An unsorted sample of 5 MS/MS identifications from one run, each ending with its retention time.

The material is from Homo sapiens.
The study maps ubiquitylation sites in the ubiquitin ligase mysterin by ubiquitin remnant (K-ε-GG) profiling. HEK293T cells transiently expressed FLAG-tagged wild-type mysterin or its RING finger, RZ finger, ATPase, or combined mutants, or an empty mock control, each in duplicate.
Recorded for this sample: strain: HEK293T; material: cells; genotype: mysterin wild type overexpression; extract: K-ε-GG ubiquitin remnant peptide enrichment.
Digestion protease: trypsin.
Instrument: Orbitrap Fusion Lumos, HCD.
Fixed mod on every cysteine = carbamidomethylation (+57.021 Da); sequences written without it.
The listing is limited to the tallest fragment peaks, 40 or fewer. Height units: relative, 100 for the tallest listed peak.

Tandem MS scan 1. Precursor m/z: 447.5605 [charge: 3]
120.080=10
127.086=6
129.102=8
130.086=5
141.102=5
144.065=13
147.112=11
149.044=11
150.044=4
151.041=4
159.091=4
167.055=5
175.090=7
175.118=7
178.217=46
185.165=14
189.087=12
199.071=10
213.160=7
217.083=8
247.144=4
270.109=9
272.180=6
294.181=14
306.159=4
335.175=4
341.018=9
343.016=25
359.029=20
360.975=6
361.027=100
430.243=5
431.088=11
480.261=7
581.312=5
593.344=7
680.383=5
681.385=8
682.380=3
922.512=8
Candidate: DTAMSK[+114.0429]LWFK
Conf.: 99%
Competing matches: -
Assigned peaks: 120.080 F immonium | 129.102 y1-H2O | 130.086 y1-NH3 | 147.112 y1 | 159.091 W immonium | 189.087 a2 | 199.071 b2-H2O | 217.083 b2 | 270.109 b3-H2O | 294.181 y2 | 480.261 y3 | 593.344 y4 | 922.512 y6
Elution time: 68.7 minutes

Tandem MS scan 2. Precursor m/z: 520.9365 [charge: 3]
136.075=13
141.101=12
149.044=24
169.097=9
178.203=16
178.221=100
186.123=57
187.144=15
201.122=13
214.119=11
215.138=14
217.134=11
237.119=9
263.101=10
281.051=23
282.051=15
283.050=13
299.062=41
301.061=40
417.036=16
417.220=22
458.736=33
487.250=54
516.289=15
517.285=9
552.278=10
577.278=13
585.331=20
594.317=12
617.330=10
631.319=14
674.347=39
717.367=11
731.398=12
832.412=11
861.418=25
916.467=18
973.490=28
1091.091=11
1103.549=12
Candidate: NVPFK[+114.0429]MVDVGGQR
Conf.: 99%
Competing matches: -
Assigned peaks: 186.123 a2 | 214.119 b2 | 417.220 y4 | 516.289 y5 | 552.278 y9^2+ | 631.319 y6 | 674.347 y11^2+ | 861.418 y8 | 1103.549 y9
Elution time: 60.8 minutes

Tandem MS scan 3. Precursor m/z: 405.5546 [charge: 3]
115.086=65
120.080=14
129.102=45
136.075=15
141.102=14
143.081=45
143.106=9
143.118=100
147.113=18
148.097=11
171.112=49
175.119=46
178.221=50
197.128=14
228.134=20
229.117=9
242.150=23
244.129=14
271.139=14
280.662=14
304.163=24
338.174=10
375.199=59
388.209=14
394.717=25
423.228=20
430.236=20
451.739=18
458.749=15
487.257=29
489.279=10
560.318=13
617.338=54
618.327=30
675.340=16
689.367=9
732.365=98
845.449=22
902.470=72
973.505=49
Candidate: AAVAGLDK[+114.0429]AER
Conf.: 99%
Competing matches: -
Assigned peaks: 115.086 a2 | 143.081 b2 | 143.118 int(AV-CO) | 171.112 int(AV) | 175.119 y1 | 228.134 int(VAG) | 229.117 int(LD) | 242.150 b3 | 304.163 y2 | 375.199 y3 | 423.228 y6^2+ | 451.739 y7^2+ | 487.257 y8^2+ | 617.338 y4 | 732.365 y5 | 845.449 y6 | 902.470 y7 | 973.505 y8
Elution time: 40.7 minutes

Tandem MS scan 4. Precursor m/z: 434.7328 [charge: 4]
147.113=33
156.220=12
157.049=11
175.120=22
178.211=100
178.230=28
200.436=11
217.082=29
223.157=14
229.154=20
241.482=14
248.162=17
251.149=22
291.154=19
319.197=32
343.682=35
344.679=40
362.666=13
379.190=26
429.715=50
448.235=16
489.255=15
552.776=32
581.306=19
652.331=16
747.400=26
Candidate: HLTHAQSTLDAK[+114.0429]ATK
Conf.: 99%
Competing matches: -
Assigned peaks: 147.113 y1 | 223.157 a2 | 248.162 y2 | 251.149 b2 | 319.197 y3 | 344.679 b6^2+ | 379.190 b7-H2O^2+ | 429.715 b8-H2O^2+ | 489.255 b4 | 552.776 b10^2+ | 747.400 y6
Elution time: 35.5 minutes

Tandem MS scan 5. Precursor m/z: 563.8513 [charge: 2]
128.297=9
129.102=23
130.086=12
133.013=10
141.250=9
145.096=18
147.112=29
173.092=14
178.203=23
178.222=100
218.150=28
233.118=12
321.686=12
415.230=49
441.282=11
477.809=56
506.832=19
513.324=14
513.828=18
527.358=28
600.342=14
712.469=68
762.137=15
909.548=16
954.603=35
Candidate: TAK[+114.0429]GKPVLAK
Conf.: 99%
Competing matches: -
Assigned peaks: 129.102 y1-H2O | 130.086 y1-NH3 | 145.096 a2 | 147.112 y1 | 173.092 b2 | 218.150 y2 | 415.230 b3 | 477.809 y8^2+ | 513.324 y9^2+ | 513.828 y9^2+ isotope | 527.358 y5 | 600.342 b5 | 712.469 y7 | 909.548 b8 | 954.603 y8
Elution time: 24.8 minutes